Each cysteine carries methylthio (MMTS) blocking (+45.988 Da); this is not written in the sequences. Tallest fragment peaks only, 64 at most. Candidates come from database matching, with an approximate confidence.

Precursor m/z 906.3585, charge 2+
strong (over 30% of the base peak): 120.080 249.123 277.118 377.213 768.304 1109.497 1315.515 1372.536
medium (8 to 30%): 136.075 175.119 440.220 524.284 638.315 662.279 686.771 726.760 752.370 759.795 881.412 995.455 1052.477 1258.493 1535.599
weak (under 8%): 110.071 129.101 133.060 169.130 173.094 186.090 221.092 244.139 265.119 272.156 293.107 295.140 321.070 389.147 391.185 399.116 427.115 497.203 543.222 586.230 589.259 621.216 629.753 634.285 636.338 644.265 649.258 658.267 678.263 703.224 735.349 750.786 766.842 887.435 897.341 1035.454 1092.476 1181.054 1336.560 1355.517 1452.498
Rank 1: FEYGGCGGNENNFTTR
Estimated probability: 0.99
Not ruled out: none
Mods: only the fixed ones
Theoretical neutral mass: 1810.7039 Da
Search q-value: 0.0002
Protein: Kunitz/Bovine pancreatic trypsin inhibitor domain protein (HPBE_LOCUS14924, A0A183G181)
Taxon: Heligmosomoides polygyrus
Measured neutral mass: 1810.702 Da
Residues the ladder does not order: F1-E2
Ions assigned: 277.118 (b2), 1372.536 (y13), 249.123 (a2), 1109.497 (y10), 768.304 (y14(2+)), 120.080 (immonium F), 377.213 (y3), 1315.515 (y12), 1535.599 (y14), 136.075 (immonium Y), 1258.493 (y11), 752.370 (y6), 1052.477 (y9), 881.412 (y7), 524.284 (y4), 995.455 (y8), 686.771 (y13(2+)), 175.119 (y1), 759.795 (y14-17(2+)), 658.267 (y12(2+)), 221.092 (YG internal), 678.263 (y13-17(2+)), 497.203 (b4), 1092.476 (y10-17), 1355.517 (y13-17), 629.753 (y11(2+)), 735.349 (y6-17), 649.258 (y12-18(2+)), 703.224 (b6), 1035.454 (y9-17), 321.070 (GGCG internal)

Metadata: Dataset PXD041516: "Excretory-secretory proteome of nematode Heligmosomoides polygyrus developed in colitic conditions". Origin (species): Heligmosomoides polygyrus bakeri. Sample conditions: material: excretory-secretory products; time: L4 stage (6 days post infection). Peptides were produced with trypsin as the protease. Instrument for these spectra: LTQ Orbitrap Elite.